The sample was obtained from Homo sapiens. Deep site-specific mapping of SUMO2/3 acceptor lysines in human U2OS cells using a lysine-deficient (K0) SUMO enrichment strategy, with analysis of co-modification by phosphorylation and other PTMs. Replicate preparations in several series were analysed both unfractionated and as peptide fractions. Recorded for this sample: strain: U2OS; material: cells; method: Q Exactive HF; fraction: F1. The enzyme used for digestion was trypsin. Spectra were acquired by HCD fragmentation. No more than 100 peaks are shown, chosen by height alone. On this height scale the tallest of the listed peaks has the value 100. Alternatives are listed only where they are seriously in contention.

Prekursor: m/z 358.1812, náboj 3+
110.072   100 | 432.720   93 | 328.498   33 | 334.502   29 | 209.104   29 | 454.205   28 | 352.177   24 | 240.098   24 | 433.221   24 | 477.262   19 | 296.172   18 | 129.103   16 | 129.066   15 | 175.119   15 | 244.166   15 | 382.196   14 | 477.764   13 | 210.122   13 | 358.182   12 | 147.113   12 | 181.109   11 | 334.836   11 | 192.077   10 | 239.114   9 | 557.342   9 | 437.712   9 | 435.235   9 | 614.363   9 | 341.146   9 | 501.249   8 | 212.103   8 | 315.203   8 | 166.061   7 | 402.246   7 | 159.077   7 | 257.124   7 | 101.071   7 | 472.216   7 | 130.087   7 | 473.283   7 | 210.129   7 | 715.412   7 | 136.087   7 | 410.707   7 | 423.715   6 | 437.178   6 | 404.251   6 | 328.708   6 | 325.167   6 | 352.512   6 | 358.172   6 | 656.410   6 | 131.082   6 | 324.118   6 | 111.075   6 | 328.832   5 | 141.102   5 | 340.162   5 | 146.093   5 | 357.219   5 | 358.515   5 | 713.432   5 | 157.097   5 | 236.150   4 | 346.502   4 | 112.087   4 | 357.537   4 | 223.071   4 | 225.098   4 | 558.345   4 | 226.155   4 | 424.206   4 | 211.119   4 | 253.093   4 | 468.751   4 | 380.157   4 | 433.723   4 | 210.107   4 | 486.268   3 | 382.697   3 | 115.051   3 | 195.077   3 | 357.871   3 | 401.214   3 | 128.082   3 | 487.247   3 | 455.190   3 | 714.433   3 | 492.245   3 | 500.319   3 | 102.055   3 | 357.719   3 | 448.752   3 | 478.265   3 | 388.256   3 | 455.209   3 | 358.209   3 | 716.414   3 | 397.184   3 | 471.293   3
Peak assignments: y1 (175.119), y3 (435.235), y4²⁺ (296.172), y6²⁺ (382.196), y7²⁺ (432.720), y8²⁺ (501.249), y8³⁺ (334.502), b2 (209.104), y7-H2O²⁺ (423.715), y7-NH3²⁺ (424.206), y8-H2O²⁺ (492.245), a2 (181.109), prec-H2O³⁺ (352.177), prec³⁺ (358.182), Imm-H (110.072), Imm-R-NH3 (112.087), Imm-H M+1 (111.075), b2 M+1 (210.107), y8³⁺ M+1 (334.836), prec-H2O³⁺ M+1 (352.512), prec³⁺ M+1 (358.515), y6²⁺ M+1 (382.697), y7²⁺ M+1 (433.221), y7²⁺ M+2 (433.723)
Best candidate: AHTGDRPYR
Chance of being right: 99%
Other possibilities: none
Molecular formula: C45H69N17O14
Calculated monoisotopic mass: 1071.5210 Da
Explained intensity: 45%
Bonds covered: 6 of 8
Taxon: Homo sapiens
Measured neutral mass: 1071.522 Da